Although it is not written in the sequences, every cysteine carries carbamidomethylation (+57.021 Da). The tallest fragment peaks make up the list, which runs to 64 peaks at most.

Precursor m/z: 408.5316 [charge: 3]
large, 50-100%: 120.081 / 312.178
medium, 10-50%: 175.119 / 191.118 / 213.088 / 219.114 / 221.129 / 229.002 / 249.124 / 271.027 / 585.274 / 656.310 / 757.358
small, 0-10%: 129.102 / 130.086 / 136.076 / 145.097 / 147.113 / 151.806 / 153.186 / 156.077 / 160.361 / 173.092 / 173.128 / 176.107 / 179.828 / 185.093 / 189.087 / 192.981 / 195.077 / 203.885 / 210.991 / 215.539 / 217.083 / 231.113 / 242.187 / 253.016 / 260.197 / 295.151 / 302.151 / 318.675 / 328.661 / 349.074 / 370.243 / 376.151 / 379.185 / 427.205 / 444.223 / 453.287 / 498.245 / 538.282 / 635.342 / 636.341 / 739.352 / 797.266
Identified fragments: {"175.12": "y1", "312.18": "y2", "427.21": "y3", "498.25": "y4", "585.27": "y5", "656.31": "y6", "328.66": "y6^2", "757.36": "y7", "379.19": "y7^2", "219.11": "b2", "295.15": "y2-17", "739.35": "y7-18", "302.15": "b3-18", "191.12": "a2", "145.10": "AT-28 internal", "173.09": "AT internal", "221.13": "TF-28 internal", "231.11": "TF-18 internal", "249.12": "TF internal", "120.08": "imm(F)"}
Sequence: FATFTASADHR
Chance of being right: 99%
Other candidates: none close
Modified residues: none
Molecular formula: C54H78N16O17
Bond coverage: 8 of 10
Protein match: dihydrolipoyllysine-residue acetyltransferase (LOC113507738, A0A7E5X265)
Taxon: Trichoplusia ni
Order not fixed by the main ion series: F1-A2, T3-F4

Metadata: Species listed for the study: Spodoptera frugiperda and Trichoplusia ni. The protease here was trypsin. Processing: isotope clusters collapsed and converted to charge 1; other peaks left as measured.